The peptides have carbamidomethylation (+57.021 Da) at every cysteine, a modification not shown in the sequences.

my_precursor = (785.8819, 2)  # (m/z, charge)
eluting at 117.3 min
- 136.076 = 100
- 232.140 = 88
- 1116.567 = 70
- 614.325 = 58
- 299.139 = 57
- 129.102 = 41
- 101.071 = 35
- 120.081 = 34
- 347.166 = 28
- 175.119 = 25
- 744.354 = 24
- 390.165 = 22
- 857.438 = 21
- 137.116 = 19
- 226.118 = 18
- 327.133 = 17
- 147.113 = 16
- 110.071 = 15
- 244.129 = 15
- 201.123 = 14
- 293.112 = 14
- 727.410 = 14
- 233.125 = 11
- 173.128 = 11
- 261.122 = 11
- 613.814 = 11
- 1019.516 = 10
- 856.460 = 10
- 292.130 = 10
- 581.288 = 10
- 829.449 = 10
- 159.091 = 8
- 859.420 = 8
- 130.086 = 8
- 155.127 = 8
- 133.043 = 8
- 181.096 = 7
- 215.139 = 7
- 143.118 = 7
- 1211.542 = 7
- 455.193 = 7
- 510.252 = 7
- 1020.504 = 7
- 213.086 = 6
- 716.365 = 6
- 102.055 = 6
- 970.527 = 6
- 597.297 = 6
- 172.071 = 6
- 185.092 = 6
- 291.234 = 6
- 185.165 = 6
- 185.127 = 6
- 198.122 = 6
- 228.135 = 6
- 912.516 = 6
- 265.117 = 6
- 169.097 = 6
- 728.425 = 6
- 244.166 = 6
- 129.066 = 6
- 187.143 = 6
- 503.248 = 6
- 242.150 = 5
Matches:
* YYQPYEIPAVN(+0.98)GR, probability 99%
PTMs: deamidation on N11; Chemical formula: C73H103N17O22; Mass error: +1.8 ppm; Intensity explained: 61%; Bonds covered: 9 of 12; From protein: Macrophage immunometabolism regulator (MACIR, Q96GV9); Position in protein: 113-125; Species: Homo sapiens; Neutral mass: 1569.749 Da; Residues whose order the peaks leave open: P8-V10
Peaks accounted for: imm Y = 136.08, y2 = 232.14, y10 = 1116.57, y6 = 614.33, a2 = 299.14, imm Q = 101.07, y3 = 347.17, y1 = 175.12, internal-PYE = 390.17, internal-QP = 226.12, b2 = 327.13, internal-YE = 293.11, y7 = 727.41, internal-PY = 261.12, y11-H2O++ = 613.81, y9 = 1019.52, y8 = 856.46, internal-YQ = 292.13, b3 = 455.19, imm E = 102.06, y6-NH3 = 597.30, internal-QP-CO = 198.12, internal-YE-CO = 265.12, internal-PA = 169.10, internal-PYEI = 503.25

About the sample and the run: Organism: Homo sapiens. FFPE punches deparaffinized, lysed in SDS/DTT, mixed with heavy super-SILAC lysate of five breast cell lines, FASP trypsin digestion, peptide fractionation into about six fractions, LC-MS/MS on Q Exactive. Experimental condition: material: breast tumour tissue (FFPE) spiked with super-SILAC mix. Proteolytic enzyme: trypsin. Fragmented using HCD.